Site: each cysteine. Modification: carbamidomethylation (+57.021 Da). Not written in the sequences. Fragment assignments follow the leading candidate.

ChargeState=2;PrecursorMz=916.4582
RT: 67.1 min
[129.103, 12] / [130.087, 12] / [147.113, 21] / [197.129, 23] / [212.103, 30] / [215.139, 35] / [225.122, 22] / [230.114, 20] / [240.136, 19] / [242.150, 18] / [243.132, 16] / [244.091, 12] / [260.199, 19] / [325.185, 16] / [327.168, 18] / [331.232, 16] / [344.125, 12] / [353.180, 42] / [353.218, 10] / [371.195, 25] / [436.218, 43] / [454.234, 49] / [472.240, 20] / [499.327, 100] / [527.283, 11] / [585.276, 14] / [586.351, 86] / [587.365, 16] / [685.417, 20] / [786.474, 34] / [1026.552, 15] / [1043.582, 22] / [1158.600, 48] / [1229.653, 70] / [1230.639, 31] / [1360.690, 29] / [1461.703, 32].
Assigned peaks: 129.103 (y1-H2O), 130.087 (y1-NH3), 147.113 (y1), 212.103 (internal-QT-H2O), 215.139 (a2), 225.122 (b2-H2O), 230.114 (internal-QT), 240.136 (internal-PAA), 242.150 (internal-LQ), 243.132 (b2), 244.091 (internal-DQ), 260.199 (y2), 327.168 (internal-SPAA), 331.232 (y3), 353.180 (b3-H2O), 353.218 (internal-PAAI), 371.195 (b3), 454.234 (b4-H2O), 472.240 (b4), 499.327 (y5), 585.276 (b5-H2O), 586.351 (y6), 685.417 (y7), 786.474 (y8), 1026.552 (y10-NH3), 1043.582 (y10), 1158.600 (y11), 1229.653 (y12), 1360.690 (y13), 1461.703 (y14)
Interpretation: ELQTMADQETVSPAAIK [confident]
Modified residues: none
Theoretical neutral mass: 1830.9033 Da
Bond coverage: 13 of 16
Protein match: Pyrroline-5-carboxylate reductase (Pycr1, A0ABK0LMJ1)
Protein positions: 341-357
Measured neutral mass: 1830.902 Da

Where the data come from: The analysed material came from Rattus norvegicus. Recorded for this sample: material: neonatal cardiomyocyte and sympathetic neuron co-culture cells; treatment: co-culture with sympathetic stellate neurons. The peptides result from digestion with trypsin. Analysis was carried out on Q Exactive.